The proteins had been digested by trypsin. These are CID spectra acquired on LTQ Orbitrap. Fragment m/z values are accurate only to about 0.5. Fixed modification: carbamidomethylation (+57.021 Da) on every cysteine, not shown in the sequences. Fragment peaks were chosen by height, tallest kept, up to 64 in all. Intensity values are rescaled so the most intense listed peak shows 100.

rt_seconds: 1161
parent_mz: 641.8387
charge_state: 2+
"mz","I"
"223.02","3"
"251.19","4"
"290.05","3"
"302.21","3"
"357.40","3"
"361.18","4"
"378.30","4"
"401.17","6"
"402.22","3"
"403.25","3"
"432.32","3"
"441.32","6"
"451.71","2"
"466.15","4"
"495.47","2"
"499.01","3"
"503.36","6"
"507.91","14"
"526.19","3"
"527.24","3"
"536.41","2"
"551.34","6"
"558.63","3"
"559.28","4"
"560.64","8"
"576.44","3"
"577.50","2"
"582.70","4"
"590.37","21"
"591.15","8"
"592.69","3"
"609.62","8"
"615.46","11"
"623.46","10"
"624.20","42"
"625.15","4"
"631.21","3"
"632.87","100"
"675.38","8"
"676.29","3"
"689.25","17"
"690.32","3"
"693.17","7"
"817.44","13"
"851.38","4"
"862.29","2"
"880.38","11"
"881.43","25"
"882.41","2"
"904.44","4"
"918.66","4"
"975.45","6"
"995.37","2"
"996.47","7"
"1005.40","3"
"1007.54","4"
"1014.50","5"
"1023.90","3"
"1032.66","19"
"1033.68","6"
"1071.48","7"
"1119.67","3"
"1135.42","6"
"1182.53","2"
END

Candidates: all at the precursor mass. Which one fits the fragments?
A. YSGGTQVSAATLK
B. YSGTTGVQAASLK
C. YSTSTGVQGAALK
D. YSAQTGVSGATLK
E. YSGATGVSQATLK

Select A (YSGGTQVSAATLK).

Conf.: 99%
Peak identities: 223.02 is a2 | 251.19 is b2 | 290.05 is b3-H2O | 361.18 is y3 | 432.32 is y4 | 466.15 is b5 | 503.36 is y5 | 507.91 is y11-H2O++ | 590.37 is y6 | 632.87 is precursor-H2O++ | 675.38 is b7-H2O | 689.25 is y7 | 690.32 is y7 isotope | 693.17 is b7 | 817.44 is y8 | 851.38 is b9 | 904.44 is b10-H2O | 975.45 is y10 | 1005.40 is b11-H2O | 1014.50 is y11-H2O | 1032.66 is y11 | 1033.68 is y11 isotope